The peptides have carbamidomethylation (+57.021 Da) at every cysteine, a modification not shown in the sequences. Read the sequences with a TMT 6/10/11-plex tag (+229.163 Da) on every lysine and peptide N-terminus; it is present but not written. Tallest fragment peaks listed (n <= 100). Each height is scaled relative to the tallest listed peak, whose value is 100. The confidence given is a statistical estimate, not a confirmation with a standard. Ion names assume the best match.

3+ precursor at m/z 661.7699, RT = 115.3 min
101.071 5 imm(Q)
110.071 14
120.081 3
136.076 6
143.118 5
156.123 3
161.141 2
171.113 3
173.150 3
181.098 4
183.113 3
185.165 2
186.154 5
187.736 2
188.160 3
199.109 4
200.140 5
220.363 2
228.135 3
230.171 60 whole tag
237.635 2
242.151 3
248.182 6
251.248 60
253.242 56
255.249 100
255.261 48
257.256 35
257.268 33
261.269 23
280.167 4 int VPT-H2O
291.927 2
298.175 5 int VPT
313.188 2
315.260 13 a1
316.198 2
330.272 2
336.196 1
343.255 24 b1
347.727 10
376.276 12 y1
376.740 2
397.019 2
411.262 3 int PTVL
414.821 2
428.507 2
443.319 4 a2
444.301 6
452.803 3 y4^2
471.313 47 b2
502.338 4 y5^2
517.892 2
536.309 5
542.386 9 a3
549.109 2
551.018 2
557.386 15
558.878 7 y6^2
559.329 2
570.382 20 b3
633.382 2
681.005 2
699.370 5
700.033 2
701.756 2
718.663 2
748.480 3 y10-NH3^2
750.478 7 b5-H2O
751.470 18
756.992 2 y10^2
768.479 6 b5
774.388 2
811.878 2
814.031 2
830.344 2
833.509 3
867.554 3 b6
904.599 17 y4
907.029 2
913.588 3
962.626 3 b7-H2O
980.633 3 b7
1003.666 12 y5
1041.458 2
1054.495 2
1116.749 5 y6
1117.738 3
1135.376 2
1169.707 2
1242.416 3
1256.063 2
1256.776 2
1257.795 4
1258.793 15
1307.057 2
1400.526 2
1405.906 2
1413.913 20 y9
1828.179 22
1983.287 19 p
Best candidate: IQVPTVLVGNKK - 0.99
Formula: C83[13C]12H166N19[15N]3O22 | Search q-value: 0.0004 | Observed mass: 1982.288 Da | Order not shown by the fragments: P4-T5, G9-K11

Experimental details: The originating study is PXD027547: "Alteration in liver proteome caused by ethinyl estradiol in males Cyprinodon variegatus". The material is from Cyprinodon variegatus. Sample conditions: run type: fraction series; material: liver; sex: male; TMT mix: 5 ethinyl estradiol 100 ng/L pools and 5 solvent control (DMSO) pools; time: 7 days exposure. Digest: trypsin. Note that the instrument was LTQ Orbitrap Elite.